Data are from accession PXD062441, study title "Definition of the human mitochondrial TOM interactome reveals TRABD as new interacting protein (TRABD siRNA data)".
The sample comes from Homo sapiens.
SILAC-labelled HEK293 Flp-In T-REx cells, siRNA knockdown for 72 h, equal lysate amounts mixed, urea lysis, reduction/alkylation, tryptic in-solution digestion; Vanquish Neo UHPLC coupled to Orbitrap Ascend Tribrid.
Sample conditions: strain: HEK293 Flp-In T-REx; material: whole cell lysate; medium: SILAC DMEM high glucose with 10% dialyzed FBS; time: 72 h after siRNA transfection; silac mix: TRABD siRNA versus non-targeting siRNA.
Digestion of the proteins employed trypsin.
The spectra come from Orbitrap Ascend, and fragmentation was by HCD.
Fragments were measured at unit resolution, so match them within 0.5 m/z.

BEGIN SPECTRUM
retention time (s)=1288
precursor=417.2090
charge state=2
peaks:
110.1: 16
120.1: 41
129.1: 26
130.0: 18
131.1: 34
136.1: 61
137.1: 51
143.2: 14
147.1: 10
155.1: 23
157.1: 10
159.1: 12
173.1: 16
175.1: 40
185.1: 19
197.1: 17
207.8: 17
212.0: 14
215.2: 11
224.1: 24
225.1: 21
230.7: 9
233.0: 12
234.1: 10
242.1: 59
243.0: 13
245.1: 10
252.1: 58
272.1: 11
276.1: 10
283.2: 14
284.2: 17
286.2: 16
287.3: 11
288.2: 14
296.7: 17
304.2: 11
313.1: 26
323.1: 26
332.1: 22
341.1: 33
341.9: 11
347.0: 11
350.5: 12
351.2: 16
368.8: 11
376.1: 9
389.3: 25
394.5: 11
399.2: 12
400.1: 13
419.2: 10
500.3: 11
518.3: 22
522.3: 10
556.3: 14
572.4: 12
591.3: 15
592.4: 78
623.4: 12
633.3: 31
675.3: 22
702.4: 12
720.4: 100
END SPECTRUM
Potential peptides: {"LSDEFSK[Label:13C(6)15N(2)]": "secure"}
Calculated monoisotopic mass: 832.4058 Da
Error: -2.8 ppm
Intensity explained: 30%
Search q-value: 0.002
Measured neutral mass: 832.403 Da
Stretches of unproven order: none
Fragment annotation:
| m/z | ion |
|---|---|
| 120.1 | immonium F |
| 155.1 | y1 |
| 173.1 | a2 |
| 242.1 | y2 |
| 288.2 | a3 |
| 389.3 | y3 |
| 518.3 | y4 |
| 592.4 | b5 |
| 633.3 | y5 |
| 720.4 | y6 |